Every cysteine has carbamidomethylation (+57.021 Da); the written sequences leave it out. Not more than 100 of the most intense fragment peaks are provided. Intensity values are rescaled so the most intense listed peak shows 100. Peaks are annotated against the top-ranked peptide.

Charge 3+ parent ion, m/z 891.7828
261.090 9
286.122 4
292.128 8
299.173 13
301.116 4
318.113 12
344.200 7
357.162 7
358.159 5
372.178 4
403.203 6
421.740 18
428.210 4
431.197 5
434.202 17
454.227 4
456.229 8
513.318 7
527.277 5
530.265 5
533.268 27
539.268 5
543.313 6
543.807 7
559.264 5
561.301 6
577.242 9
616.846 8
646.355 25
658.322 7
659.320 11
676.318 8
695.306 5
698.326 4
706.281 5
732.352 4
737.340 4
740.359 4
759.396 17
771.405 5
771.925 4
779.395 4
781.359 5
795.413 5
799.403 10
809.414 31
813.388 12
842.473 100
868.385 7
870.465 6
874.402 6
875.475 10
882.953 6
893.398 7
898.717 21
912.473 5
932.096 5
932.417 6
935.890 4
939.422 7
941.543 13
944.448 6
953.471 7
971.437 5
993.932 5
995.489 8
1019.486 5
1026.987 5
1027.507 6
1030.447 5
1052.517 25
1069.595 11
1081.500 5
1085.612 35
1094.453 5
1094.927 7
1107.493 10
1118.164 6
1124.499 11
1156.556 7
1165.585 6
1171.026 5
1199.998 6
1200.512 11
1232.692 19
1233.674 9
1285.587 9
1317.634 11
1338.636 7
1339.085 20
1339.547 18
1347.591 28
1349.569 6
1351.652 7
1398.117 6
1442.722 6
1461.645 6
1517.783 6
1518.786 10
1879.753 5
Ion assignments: 842.473 (y8); 421.740 (y8²⁺); 759.396 (y14²⁺); 941.543 (y9); 813.388 (b8); 1069.595 (y10); 1518.786 (y14 iso1); 577.242 (internal-PGMYQ); 676.318 (internal-PGMYQV); 456.229 (internal-PGMAV); 616.846 (y11²⁺); 1156.556 (b11); 357.162 (internal-PGMA); 1517.783 (y14); 403.203 (internal-MAVT); 561.301 (y5); 1027.507 (b10); 358.159 (b3); 431.197 (y4-NH3); 286.122 (internal-PGM)
Best hit: DLEPGMAVTIEPGMYQVPAILSDAR (prob. 90%)
Modifications: none | Matched intensity: 27% | Observed mass: 2672.327 Da

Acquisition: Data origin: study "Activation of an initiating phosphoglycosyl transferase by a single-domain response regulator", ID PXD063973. Species sampled: Myxococcus xanthus DK 1622. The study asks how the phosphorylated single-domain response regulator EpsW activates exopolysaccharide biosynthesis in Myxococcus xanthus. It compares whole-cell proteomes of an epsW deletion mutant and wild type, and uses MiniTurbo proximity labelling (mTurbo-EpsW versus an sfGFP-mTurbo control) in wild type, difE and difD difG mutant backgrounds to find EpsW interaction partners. Cells grown exponentially in 1% CTT broth; whole-cell SLS lysis, trypsin digest and DIA, or biotin labelling, streptavidin pull-down and on-bead digest with DDA; nanoLC C18, Orbitrap Exploris 480, HCD. Sample conditions: strain: DK1622 background; material: cells. Digest: trypsin. Acquired on Orbitrap Exploris 480 with HCD.